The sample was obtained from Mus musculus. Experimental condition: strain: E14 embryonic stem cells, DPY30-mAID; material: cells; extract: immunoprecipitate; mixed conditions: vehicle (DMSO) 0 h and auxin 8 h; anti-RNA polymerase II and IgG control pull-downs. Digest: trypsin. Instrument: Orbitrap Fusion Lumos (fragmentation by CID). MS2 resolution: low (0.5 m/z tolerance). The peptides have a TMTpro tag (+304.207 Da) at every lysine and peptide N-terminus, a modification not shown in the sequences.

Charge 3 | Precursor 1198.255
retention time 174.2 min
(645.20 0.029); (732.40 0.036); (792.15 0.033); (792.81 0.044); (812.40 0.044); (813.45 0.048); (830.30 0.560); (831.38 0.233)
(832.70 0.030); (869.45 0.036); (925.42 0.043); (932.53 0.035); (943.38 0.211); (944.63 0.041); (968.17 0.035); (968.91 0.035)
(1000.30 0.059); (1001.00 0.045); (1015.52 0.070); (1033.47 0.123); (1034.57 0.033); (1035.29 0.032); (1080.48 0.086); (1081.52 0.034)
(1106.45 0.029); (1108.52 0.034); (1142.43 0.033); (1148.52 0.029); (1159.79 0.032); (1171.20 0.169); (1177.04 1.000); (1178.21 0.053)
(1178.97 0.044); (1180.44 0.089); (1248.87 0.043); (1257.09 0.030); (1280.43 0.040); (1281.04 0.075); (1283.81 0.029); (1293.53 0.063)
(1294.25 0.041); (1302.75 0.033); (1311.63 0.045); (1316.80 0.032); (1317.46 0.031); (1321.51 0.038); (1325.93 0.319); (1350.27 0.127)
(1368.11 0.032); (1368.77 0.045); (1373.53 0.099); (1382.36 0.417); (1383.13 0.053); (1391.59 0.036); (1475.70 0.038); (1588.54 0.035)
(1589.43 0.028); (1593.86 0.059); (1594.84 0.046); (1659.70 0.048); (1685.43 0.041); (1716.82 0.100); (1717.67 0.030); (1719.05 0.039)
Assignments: 830.30 is y7; 943.38 is y8; 1080.48 is y9; 869.45 is y15++; 1000.30 is y17++; 1280.43 is y22++; 645.20 is b3; 732.40 is b4; 932.53 is b6; 1033.47 is b7; 1293.53 is b9; 1593.86 is b12; 1257.09 is b20++; 1325.93 is b21++; 1382.36 is b22++; 812.40 is y7-H2O; 925.42 is y8-H2O; 1015.52 is b7-H2O; 1034.57 is b7 iso1; 1081.52 is y9 iso1
ID: LNLSVTTPYNADFDGD(-h2o)EM(ox)NLHLPQSLETR [fair, 65%]; alternatively LNLSVTTPYNADFDGDE(-h2o)M(ox)NLHLPQSLETR [speculative, 10%]; alternatively LNLSVTTPYNADFD(-h2o)GDEM(ox)NLHLPQSLETR [speculative, 10%]
Protein: DNA-directed RNA polymerase II subunit RPB1 (Polr2a, P08775); Location: 484-512; Taxon: Mus musculus